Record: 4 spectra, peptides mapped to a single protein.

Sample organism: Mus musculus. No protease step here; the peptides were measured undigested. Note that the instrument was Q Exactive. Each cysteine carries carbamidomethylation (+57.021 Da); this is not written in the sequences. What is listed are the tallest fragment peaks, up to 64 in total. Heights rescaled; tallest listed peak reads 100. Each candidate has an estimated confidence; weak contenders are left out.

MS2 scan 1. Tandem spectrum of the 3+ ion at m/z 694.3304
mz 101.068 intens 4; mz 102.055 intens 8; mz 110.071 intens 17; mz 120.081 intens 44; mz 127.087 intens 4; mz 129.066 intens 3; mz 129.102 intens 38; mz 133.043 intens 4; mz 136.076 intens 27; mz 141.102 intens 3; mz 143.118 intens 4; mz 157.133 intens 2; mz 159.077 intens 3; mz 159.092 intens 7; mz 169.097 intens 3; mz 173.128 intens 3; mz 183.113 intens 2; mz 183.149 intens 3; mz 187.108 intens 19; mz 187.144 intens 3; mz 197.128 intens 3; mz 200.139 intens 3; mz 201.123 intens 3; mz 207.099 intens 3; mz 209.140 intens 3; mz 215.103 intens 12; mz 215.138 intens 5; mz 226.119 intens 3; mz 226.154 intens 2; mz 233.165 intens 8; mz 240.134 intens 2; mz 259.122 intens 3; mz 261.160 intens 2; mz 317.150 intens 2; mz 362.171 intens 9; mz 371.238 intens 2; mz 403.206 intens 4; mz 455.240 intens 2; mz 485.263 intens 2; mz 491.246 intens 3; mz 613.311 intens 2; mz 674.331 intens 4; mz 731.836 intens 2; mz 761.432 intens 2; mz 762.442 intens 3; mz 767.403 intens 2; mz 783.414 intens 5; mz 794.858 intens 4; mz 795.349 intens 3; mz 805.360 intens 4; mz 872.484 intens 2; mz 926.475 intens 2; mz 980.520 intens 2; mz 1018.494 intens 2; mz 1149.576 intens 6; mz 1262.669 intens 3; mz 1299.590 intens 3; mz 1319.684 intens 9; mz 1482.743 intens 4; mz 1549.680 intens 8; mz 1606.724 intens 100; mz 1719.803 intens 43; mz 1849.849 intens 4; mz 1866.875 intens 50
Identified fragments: 403.206 y3 +NNR; 674.331 y5 +RD; 1299.590 y10; 731.836 y11(2+) +Y; 1606.724 y13 +GS; 1719.803 y14 +I; 1866.875 y15 +F; 215.103 b2 +DV; 362.171 b3 +F; 794.858 y13-H2O(2+); 795.349 y13-NH3(2+); 1849.849 y15-NH3; 187.108 a2; 173.128 internal TV-CO; 183.113 internal TV-H2O; 201.123 internal TV; 233.165 internal FI-CO; 261.160 internal FI; 120.081 F immonium; 136.076 Y immonium
Possible identities:
  DVFIGSYYTVFDRDNNR | 99%

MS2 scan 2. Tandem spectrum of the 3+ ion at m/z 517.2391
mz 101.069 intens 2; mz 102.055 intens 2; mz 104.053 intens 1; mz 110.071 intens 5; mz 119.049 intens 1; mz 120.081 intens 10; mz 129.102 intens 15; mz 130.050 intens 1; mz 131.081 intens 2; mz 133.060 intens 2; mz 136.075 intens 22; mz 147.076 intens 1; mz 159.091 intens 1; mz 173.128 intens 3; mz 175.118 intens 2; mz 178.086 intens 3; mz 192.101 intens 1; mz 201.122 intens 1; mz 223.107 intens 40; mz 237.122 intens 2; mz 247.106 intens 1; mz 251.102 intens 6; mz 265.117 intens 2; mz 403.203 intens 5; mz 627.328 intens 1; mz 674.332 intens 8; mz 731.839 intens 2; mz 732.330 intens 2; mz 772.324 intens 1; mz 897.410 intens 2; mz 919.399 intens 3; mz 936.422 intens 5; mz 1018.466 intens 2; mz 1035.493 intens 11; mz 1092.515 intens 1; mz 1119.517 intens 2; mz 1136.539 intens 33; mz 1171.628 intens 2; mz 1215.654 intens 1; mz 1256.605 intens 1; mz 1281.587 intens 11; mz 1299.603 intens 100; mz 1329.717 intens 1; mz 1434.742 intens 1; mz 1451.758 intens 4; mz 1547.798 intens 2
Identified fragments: 175.118 y1 +R; 403.203 y3 +NN; 674.332 y5 +RD; 936.422 y7 +FD; 1035.493 y8 +V; 1136.539 y9 +T; 1299.603 y10 +Y; 731.839 y11(2+) +Y; 251.102 b2 +SY; 772.324 y6-NH3; 919.399 y7-NH3; 1018.466 y8-NH3; 1119.517 y9-NH3; 1281.587 y10-H2O; 223.107 a2; 173.128 internal TV-CO; 201.122 internal TV; 237.122 internal YT-CO; 247.106 internal YT-H2O; 265.117 internal YT; 120.081 F immonium; 136.075 Y immonium
Possible identities:
  SYYTVFDRDNNR | 99%

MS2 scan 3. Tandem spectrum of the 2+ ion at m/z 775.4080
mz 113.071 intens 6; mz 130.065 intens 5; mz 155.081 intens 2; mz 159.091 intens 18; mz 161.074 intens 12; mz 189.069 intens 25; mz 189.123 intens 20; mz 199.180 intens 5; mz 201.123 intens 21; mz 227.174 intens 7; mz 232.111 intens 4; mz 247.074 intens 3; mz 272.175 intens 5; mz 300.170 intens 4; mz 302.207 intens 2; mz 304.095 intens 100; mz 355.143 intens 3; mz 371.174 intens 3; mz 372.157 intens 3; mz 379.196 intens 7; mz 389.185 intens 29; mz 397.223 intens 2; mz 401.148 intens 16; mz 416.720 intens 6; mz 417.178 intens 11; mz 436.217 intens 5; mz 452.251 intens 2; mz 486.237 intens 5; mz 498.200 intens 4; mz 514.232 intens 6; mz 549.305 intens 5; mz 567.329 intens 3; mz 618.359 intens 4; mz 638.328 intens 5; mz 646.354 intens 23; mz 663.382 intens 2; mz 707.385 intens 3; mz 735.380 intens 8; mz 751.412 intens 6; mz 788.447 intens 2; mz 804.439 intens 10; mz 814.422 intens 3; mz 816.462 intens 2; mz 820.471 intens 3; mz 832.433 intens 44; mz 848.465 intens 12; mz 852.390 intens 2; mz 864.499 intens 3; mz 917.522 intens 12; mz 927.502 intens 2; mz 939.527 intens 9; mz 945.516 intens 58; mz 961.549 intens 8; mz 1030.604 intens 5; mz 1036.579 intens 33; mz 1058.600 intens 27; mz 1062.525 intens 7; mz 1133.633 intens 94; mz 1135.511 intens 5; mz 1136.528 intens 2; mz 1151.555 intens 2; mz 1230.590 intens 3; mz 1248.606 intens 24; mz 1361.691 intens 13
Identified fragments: 189.123 y2 +LG; 302.207 y3 +I; 939.527 y9; 1036.579 y10 +P; 1133.633 y11 +P; 189.069 b2 +GM; 304.095 b3 +D; 417.178 b4 +I; 514.232 b5 +P; 852.390 b9; 1062.525 b11 +PL; 1248.606 b12 +W; 1361.691 b13 +I; 1230.590 b12-H2O; 161.074 a2; 389.185 a4; 486.237 a5; 155.081 internal GP; 199.180 internal IL-CO; 227.174 internal IL; 247.074 internal MD; 272.175 internal LW-CO; 300.170 internal LW; 379.196 internal PPPS; 397.223 internal PLW; 436.217 internal PPPSG; 452.251 internal PSGPL; 549.305 internal PPSGPL; 638.328 internal PSGPLW; 159.091 W immonium
Possible identities:
  GMDIPPPSGPLWILG | 99%

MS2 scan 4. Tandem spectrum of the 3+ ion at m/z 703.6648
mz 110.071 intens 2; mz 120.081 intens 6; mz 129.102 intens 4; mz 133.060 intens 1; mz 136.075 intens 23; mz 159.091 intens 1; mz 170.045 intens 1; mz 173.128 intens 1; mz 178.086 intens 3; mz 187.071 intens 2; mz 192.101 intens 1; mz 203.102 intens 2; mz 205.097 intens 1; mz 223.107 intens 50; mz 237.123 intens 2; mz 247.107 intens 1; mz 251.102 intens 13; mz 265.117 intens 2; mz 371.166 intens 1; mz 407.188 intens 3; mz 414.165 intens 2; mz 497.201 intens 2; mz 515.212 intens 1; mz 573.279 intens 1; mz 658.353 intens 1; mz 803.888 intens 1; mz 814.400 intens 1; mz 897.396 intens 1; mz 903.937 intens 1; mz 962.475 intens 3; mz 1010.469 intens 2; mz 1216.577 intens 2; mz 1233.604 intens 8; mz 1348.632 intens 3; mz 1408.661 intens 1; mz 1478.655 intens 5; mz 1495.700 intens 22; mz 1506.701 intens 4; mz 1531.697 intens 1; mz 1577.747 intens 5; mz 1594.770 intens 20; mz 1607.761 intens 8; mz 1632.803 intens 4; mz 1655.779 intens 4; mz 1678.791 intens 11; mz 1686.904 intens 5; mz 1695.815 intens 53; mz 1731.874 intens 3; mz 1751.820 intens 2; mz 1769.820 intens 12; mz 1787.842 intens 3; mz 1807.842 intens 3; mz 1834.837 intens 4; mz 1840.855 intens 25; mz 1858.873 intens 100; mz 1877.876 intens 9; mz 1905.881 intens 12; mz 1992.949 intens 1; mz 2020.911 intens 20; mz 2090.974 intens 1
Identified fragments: 962.475 y9; 1233.604 y11 +RD; 1348.632 y12 +D; 1495.700 y13 +F; 1594.770 y14 +V; 1695.815 y15 +T; 1858.873 y16 +Y; 251.102 b2 +SY; 414.165 b3 +Y; 515.212 b4 +T; 1531.697 b12; 1834.837 b15 +VGF; 1905.881 b16 +A; 1010.469 b17(2+) +N; 187.071 y2-NH3; 1216.577 y11-NH3; 1577.747 y14-NH3; 1678.791 y15-NH3; 1840.855 y16-H2O; 497.201 b4-H2O; 223.107 a2; 1877.876 a16; 205.097 internal GF; 237.123 internal YT-CO; 247.107 internal YT-H2O; 265.117 internal YT; 120.081 F immonium; 136.075 Y immonium
Possible identities:
  SYYTVFDRDNNRVGFANA | 99%

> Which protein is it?
Cathepsin D (Ctsd, P18242).

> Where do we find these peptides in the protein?
GMDIPPPSGPLWILG (370-384), DVFIGSYYTVFDRDNNR (385-401), SYYTVFDRDNNR (390-401), SYYTVFDRDNNRVGFANA (390-407).

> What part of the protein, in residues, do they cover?
9%, that is 38 of 410 residues.